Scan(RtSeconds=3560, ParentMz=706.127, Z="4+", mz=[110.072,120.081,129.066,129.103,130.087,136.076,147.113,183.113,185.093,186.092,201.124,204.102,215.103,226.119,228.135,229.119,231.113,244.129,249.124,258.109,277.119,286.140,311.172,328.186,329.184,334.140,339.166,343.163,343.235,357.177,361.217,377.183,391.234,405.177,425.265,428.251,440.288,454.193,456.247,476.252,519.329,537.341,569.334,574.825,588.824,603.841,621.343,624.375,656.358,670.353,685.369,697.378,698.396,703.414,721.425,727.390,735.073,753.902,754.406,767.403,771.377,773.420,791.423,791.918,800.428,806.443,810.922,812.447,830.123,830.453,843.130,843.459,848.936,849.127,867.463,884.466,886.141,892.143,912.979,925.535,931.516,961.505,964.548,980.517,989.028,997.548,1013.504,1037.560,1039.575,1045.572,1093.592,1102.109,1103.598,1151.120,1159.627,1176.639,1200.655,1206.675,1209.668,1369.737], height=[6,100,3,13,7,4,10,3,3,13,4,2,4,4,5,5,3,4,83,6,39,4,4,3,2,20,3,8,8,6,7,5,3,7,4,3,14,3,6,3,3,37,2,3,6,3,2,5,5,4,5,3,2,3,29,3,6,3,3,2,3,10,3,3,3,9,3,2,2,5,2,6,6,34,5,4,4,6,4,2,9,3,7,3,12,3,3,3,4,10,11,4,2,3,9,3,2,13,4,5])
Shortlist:
- FEGAVDLLDKLNHYLEDKPSPPPVK | 99%
PTMs: none; Molecular formula: C130H201N31O39; Cleavages seen: 23 of 24; Protein's organism: Homo sapiens
Fragment assignments: 110.072 is imm. H; 120.081 is imm. F; 129.066 is int GA; 129.103 is y1-H2O; 130.087 is y1-NH3; 136.076 is imm. Y; 147.113 is y1; 185.093 is int PS; 201.124 is int DL-CO; 215.103 is int VD; 228.135 is int LN; 229.119 is int DL; 244.129 is int DK; 249.124 is a2; 258.109 is int EGA; 277.119 is b2; 286.140 is int AVD; 328.186 is int VDL; 334.140 is b3; 343.163 is int GAVD; 343.235 is y3; 357.177 is int EGAV; 361.217 is y7 2+; 377.183 is a4; 391.234 is int PPPV; 405.177 is b4; 425.265 is y8 2+; 440.288 is y4; 476.252 is int PSPPP; 537.341 is y5; 603.841 is y11 2+; 621.343 is y16 3+; 624.375 is y6; 685.369 is y12 2+; 697.378 is y18 3+; 703.414 is y7-H2O; 721.425 is y7; 735.073 is y19 3+; 753.902 is y13 2+; 754.406 is y13 2+ isotope; 773.420 is y20 3+; 806.443 is y21 3+; 810.922 is y14 2+; 830.123 is y22 3+; 830.453 is y22 3+ isotope; 849.127 is y23 3+; 867.463 is y15 2+; 892.143 is y24 3+; 931.516 is y16 2+; 964.548 is y9; 980.517 is y17-NH3 2+; 989.028 is y17 2+; 1045.572 is y18 2+; 1093.592 is y10; 1102.109 is y19 2+; 1151.120 is y20-NH3 2+; 1159.627 is y20 2+; 1200.655 is y21-NH3 2+; 1206.675 is y11; 1369.737 is y12

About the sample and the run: The sample was prepared from Homo sapiens. Fragmented using HCD.